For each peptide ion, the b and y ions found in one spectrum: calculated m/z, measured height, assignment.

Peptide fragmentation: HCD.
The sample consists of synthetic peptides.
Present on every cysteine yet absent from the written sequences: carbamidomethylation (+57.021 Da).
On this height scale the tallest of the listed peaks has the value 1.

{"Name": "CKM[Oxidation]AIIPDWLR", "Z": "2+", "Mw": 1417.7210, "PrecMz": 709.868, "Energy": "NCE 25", "mz": [175.1190, 289.1329, 436.1683, 474.2823, 507.2054, 620.2895, 629.8525, 686.3621, 733.3735, 799.4461, 912.5302, 945.4532, 983.5673, 1130.6027], "I": [0.085, 0.423, 0.223, 0.136, 0.111, 0.367, 0.093, 1.000, 0.402, 0.759, 0.332, 0.081, 0.556, 0.662], "ann": ["y1", "b2", "b3", "y3", "b4", "b5", "y10++", "y5", "b6", "y6", "y7", "b8", "y8", "y9"]}

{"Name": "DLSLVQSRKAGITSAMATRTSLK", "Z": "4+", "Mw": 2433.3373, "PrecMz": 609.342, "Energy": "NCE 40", "mz": [147.1128, 202.1308, 229.1183, 260.1969, 316.1503, 448.2766, 454.2551, 489.7737, 533.2897, 583.8135, 604.3777, 636.3546, 669.3774, 705.4254, 707.0720, 736.0827, 764.4281, 776.4625, 889.9989, 907.5030, 954.0282, 978.5401, 1003.5624, 1065.5721, 1166.6198], "I": [0.960, 0.570, 1.000, 0.201, 0.563, 0.109, 0.257, 0.156, 0.162, 0.131, 0.132, 0.146, 0.256, 0.309, 0.146, 0.263, 0.091, 0.835, 0.267, 0.917, 0.259, 0.513, 0.298, 0.463, 0.333], "ann": ["y1", "y5+++", "b2", "y2", "b3", "y4", "y8++", "y9++", "y10++", "y11++", "y5", "y18+++", "y19+++", "y6", "y20+++", "y21+++", "b15++", "y7", "y17++", "y8", "y18++", "y9", "y19++", "y10", "y11"]}

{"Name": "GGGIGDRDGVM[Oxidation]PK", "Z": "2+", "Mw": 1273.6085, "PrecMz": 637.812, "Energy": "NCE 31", "mz": [115.0502, 147.1128, 172.0717, 244.1656, 285.1557, 391.2010, 409.7131, 516.2324, 547.2908, 552.2793, 613.3052, 662.3178, 728.3322, 785.3536, 818.4189, 884.4221, 990.4673, 1031.4575], "I": [0.009, 0.091, 0.016, 1.000, 0.025, 0.094, 0.073, 0.017, 0.119, 0.024, 0.018, 0.019, 0.264, 0.060, 0.026, 0.394, 0.096, 0.696], "ann": ["b2", "y1", "b3", "y2", "b4", "y3", "y7++", "b11++", "y5", "y10++", "b7", "y6", "b8", "b9", "y7", "b10", "y9", "b11"]}

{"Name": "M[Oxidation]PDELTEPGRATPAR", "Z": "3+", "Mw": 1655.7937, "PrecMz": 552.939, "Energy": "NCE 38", "mz": [172.1080, 175.1190, 245.0954, 336.2010, 343.2088, 360.1224, 364.7117, 413.2381, 444.2565, 477.7594, 489.1650, 515.2936, 528.2833, 584.8253, 649.3466, 706.8600, 755.3864, 825.4689], "I": [0.014, 0.336, 0.041, 0.016, 0.060, 0.023, 0.018, 1.000, 0.018, 0.137, 0.033, 0.100, 0.675, 0.380, 0.571, 0.484, 0.326, 0.021], "ann": ["y3++", "y1", "b2", "y6++", "y3", "b3", "y7++", "y8++", "y4", "y9++", "b4", "y5", "y10++", "y11++", "y12++", "y13++", "y14++", "y8"]}

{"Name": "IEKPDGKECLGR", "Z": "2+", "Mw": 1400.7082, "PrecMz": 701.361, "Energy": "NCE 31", "mz": [175.1190, 232.1404, 243.1339, 371.2289, 410.2107, 505.2551, 516.2505, 580.2980, 583.3086, 634.2977, 644.8193, 819.4141, 934.4411, 1031.4939, 1159.5889], "I": [0.098, 0.023, 0.087, 0.028, 0.027, 0.037, 0.196, 0.552, 0.028, 0.060, 0.102, 0.199, 0.070, 1.000, 0.062], "ann": ["y1", "y2", "b2", "b3", "y7++", "y4", "y9++", "y10++", "b5", "y5", "y11++", "y7", "y8", "y9", "y10"]}

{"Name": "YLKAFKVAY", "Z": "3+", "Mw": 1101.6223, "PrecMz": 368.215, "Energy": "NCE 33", "mz": [182.0812, 253.1183, 277.1547, 352.1867, 413.7447, 470.2867, 476.2867, 480.2816, 623.3552, 627.3501, 698.3872, 826.4822], "I": [1.000, 0.290, 0.066, 0.023, 0.362, 0.062, 0.214, 0.274, 0.095, 0.165, 0.310, 0.088], "ann": ["y1", "y2", "b2", "y3", "y7++", "y8++", "b4", "y4", "b5", "y5", "y6", "y7"]}

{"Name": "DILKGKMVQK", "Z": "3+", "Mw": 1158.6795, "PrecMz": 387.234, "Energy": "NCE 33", "mz": [147.1128, 229.1183, 275.1714, 374.2398, 409.7495, 466.2915, 505.2803, 507.2943, 633.3752, 690.3967, 786.4542, 818.4917], "I": [1.000, 0.143, 0.156, 0.140, 0.275, 0.193, 0.163, 0.067, 0.069, 0.581, 0.084, 0.109], "ann": ["y1", "b2", "y2", "y3", "y7++", "y8++", "y4", "b9++", "y5", "y6", "b7", "y7"]}